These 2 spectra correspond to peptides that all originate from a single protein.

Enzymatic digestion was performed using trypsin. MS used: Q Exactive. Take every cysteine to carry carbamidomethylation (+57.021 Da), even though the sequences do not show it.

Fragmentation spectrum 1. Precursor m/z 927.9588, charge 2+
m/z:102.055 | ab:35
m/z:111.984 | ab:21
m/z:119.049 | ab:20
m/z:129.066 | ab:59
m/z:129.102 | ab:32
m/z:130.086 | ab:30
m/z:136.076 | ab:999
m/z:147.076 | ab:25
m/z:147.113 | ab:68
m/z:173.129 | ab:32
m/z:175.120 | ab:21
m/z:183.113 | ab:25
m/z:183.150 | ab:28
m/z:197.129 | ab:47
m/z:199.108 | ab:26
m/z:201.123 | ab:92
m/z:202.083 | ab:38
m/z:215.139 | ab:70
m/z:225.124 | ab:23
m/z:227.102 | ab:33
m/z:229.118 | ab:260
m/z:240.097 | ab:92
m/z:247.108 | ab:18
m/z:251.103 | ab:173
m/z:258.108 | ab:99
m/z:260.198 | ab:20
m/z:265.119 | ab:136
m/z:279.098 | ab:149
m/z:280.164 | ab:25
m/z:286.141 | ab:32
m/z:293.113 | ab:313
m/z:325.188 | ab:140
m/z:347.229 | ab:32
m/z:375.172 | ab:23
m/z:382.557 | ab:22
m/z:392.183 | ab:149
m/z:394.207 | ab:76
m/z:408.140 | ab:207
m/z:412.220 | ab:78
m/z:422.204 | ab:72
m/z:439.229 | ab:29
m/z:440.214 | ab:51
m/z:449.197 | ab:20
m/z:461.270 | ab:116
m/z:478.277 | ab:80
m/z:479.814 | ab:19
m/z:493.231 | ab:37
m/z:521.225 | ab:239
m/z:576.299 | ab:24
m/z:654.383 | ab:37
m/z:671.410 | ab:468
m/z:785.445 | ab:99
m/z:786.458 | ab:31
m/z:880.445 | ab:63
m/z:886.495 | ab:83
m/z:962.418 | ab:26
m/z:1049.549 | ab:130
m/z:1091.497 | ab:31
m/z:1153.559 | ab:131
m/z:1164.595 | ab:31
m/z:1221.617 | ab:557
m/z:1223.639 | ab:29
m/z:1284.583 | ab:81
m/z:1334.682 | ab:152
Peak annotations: y1 +K at 147.113, y2 +I at 260.198, y3 +S at 347.229, y4 +N at 461.270, y6 +PL at 671.410, y7 +N at 785.445, y8 +T at 886.495, y9 +Y at 1049.549, y10 +D at 1164.595, y11 +G at 1221.617, y12 +I at 1334.682, b2 +ID at 229.118, b3 +Y at 392.183, b4 +E at 521.225, y1-H2O at 129.102, y1-NH3 at 130.086, y6-NH3 at 654.383, a2 at 201.123, a4 at 493.231, internal NS at 202.083, internal YT-H2O at 247.108, internal DY-CO at 251.103, internal YT at 265.119, internal DY at 279.098, internal IGD at 286.141, internal YE at 293.113, internal NPL at 325.188, internal DYE at 408.140, internal PLNS at 412.220, internal NPLN at 439.229, imm(E) at 102.055, imm(Y) at 136.076
Plausible peptides:
1. IDYEIGDYTNPLNSIK (confidence 99%)

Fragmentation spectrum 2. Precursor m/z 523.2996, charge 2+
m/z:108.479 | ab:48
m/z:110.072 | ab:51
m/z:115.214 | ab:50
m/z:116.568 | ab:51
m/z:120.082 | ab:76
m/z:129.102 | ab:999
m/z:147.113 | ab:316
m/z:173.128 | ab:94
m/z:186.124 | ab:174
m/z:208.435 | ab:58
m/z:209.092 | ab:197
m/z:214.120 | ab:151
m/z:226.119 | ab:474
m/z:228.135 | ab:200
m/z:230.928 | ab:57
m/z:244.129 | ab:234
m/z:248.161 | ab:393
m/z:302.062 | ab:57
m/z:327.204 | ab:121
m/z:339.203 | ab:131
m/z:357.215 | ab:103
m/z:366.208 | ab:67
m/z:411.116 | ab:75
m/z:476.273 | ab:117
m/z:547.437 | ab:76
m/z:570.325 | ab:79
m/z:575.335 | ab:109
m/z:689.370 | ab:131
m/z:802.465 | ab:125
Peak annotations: y1 +K at 147.113, y2 +T at 248.161, y4 +LD at 476.273, y5 +V at 575.335, y7 +IN at 802.465, b2 +DK at 244.129, b3 +I at 357.215, b5 +NV at 570.325, y1-H2O at 129.102, b2-H2O at 226.119, b3-H2O at 339.203, internal NV-CO at 186.124, internal NV at 214.120, internal IN at 228.135, internal INV at 327.204
Plausible peptides:
1. DKINVLDTK (confidence 99%)

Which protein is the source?
Uncharacterized protein (TPE_0668, S6A840, Treponema pedis).

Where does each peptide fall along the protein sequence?
IDYEIGDYTNPLNSIK (291-306), DKINVLDTK (446-454).

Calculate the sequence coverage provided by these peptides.
25 of 480 residues; coverage 5%.